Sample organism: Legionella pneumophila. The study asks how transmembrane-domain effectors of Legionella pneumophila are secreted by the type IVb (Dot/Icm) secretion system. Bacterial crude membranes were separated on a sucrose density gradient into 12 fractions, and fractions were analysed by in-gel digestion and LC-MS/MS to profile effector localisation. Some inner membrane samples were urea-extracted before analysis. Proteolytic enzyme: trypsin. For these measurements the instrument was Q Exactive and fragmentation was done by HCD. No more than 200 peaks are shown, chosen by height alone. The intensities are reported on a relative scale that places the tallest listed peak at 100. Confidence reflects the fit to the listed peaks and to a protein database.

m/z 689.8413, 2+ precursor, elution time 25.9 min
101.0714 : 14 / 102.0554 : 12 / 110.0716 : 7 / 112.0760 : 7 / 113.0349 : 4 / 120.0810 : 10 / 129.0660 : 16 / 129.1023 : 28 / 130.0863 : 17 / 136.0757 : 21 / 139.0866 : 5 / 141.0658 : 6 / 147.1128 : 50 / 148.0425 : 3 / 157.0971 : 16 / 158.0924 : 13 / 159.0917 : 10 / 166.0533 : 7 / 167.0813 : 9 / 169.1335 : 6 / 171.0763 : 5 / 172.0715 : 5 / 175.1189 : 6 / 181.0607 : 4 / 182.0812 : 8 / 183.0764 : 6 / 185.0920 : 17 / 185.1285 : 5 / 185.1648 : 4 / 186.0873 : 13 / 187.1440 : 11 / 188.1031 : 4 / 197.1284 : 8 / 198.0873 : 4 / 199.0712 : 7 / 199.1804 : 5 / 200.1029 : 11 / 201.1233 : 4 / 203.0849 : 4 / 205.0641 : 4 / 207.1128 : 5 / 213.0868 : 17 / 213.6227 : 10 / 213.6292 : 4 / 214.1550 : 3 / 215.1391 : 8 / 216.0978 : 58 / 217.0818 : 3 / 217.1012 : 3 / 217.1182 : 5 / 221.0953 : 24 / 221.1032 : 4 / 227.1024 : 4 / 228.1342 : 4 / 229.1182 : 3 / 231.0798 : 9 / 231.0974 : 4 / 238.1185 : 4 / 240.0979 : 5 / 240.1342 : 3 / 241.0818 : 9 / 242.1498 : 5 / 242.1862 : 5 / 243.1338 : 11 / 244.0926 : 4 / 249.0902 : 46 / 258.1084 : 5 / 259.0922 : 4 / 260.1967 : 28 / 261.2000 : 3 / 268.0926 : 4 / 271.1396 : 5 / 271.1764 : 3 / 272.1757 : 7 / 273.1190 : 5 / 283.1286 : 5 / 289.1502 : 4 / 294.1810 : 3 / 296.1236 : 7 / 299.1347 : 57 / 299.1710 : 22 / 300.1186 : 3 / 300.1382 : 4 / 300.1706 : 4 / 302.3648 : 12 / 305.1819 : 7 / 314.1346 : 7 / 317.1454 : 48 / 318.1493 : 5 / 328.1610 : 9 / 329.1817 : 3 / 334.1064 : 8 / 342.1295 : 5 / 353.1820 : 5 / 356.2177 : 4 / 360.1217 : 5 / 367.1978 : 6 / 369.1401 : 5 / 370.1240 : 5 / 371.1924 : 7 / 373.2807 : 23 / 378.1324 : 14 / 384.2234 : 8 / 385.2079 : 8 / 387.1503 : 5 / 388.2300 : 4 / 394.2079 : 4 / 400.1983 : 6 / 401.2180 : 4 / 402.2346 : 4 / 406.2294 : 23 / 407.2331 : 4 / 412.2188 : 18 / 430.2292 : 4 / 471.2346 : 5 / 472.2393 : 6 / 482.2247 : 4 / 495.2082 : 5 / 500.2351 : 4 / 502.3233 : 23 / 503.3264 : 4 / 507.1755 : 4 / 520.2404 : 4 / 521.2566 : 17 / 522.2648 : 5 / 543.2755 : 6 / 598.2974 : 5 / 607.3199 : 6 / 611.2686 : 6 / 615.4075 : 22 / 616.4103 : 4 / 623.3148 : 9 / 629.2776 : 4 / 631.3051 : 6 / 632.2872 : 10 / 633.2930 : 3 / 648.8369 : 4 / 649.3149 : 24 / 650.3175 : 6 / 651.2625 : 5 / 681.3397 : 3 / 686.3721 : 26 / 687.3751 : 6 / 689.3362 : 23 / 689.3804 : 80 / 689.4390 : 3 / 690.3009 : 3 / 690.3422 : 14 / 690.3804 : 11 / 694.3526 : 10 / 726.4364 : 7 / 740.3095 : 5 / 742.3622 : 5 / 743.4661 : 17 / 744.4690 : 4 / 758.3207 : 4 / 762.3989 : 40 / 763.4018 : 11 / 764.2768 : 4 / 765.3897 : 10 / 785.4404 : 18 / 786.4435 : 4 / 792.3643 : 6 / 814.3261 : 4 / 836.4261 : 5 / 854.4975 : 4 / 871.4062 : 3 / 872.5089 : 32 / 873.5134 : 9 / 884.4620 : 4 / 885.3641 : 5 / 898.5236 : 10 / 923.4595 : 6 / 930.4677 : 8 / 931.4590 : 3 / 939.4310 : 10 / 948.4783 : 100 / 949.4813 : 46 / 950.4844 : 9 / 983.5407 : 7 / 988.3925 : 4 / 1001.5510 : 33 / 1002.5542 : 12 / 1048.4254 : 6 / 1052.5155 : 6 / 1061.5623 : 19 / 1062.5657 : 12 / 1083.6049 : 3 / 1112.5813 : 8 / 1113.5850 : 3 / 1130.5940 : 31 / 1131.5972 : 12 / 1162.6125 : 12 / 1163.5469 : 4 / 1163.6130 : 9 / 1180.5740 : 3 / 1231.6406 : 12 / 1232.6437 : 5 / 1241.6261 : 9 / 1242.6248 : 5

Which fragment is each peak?
y1 = 147.11, y2 = 260.20, y3 = 373.28, y4 = 502.32, y5 = 615.41, y6 = 743.47, y7 = 872.51, y8 = 1001.55, y9 = 1130.59, y10 = 1231.64, b2 = 249.09, b3 = 378.13, b4 = 507.18, b6 = 764.28, y1-H2O = 129.10, y1-NH3 = 130.09, y2-H2O = 242.19, y6-NH3 = 726.44, y7-H2O = 854.50, y8-H2O = 983.54, y9-H2O = 1112.58, y10-H2O 2+ = 607.32, b2-CH4SO = 185.09, b2-H2O = 231.08, b3-CH4SO = 314.13, b3-H2O = 360.12, b8-H2O = 988.39, a2 = 221.10, int(EQL-H2O) = 353.18, int(LEI) = 356.22, int(EEQ-H2O) = 369.14, int(EQL) = 371.19, int(EEQ) = 387.15, int(EEQL) = 500.24, imm Q = 101.07, imm E = 102.06, y2 iso1 = 261.20, y4 iso1 = 503.33, y5 iso1 = 616.41, y6 iso1 = 744.47, y7 iso1 = 873.51, y8 iso1 = 1002.55, y9-H2O iso1 = 1113.59, y9 iso1 = 1131.60, y10 iso1 = 1232.64

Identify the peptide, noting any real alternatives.
1) M[Oxidation]TEEEQLEIIK (99%)

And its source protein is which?
Ancillary SecYEG translocon subunit (C3928_07775, A0A2S6EZQ6), residues 5 to 15 (shared; other genes: 3).

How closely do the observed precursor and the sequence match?
Calculation gives m/z 689.8422, hence an error of -1.2 ppm.

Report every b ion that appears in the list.
b2, b3, b4 and b6.

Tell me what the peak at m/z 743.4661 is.
The signal at m/z 743.4661 corresponds to y6, namely the last 6 residues (QLEIIK), charge 1+.